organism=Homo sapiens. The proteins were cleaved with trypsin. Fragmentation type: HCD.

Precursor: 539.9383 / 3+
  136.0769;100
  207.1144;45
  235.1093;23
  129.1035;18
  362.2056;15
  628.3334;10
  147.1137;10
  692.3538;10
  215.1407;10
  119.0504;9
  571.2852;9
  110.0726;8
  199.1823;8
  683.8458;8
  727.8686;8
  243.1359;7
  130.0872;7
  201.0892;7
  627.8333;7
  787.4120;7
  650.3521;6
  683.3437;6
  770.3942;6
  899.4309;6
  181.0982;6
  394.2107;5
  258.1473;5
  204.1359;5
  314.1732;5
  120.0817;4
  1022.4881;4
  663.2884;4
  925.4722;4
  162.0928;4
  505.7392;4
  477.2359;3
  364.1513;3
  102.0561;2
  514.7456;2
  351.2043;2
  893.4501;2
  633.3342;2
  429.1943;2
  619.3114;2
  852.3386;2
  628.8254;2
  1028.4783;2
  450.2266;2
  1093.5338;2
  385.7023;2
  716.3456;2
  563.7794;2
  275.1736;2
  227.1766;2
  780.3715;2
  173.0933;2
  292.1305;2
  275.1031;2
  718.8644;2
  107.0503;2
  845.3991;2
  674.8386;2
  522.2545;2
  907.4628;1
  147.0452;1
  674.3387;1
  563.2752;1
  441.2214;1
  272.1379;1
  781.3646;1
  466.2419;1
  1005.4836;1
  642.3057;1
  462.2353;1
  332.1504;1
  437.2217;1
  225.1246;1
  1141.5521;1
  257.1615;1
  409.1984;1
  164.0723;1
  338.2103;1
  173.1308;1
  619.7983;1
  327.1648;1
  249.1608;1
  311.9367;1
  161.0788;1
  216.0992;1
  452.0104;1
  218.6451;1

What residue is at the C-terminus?
Lysine, written K.

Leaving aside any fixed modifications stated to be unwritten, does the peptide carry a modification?
Yes, it carries deamidation on N10.

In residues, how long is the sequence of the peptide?
Peptide length = 13 residues.

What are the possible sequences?
1. YAELLEEHRN[Deamidated]SQK [99%]

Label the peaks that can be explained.
immonium Y = 136.0769; a2 = 207.1144; b2 = 235.1093; y1-H2O = 129.1035; y3 = 362.2056; y10++ isotope = 628.3334; y1 = 147.1137; y11++ = 692.3538; int(EL-CO) = 215.1407; b9++ = 571.2852; immonium H = 110.0726; int(LL-CO) = 199.1823; y11-NH3++ = 683.8458; y12++ = 727.8686; int(EL) = 243.1359; y1-NH3 = 130.0872; int(AE) = 201.0892; y10++ = 627.8333; y11-H2O++ = 683.3437; y6 = 770.3942; y7 = 899.4309; y2-NH3 = 258.1473; int(AEL) = 314.1732; y8-H2O++ = 505.7392; b4 = 477.2359; b3 = 364.1513; immonium E = 102.0561; y8++ = 514.7456; y5 = 633.3342; y10-NH3++ = 619.3114; y8 = 1028.4783; y7++ = 450.2266; y6++ = 385.7023; y2 = 275.1736; int(LL) = 227.1766; y3-NH3++ = 173.0933; y12-H2O++ = 718.8644; y7-H2O++ = 441.2214; int(RN[Deamidated]) = 272.1379; int(EL-H2O) = 225.1246; b9 = 1141.5521; y2-H2O = 257.1615; int(HRN[Deamidated]) = 409.1984; b10-H2O++ = 619.7983; int(SQ) = 216.0992

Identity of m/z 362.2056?
The signal at m/z 362.2056 is annotated y3: the last 3 residues (SQK), charge 1+.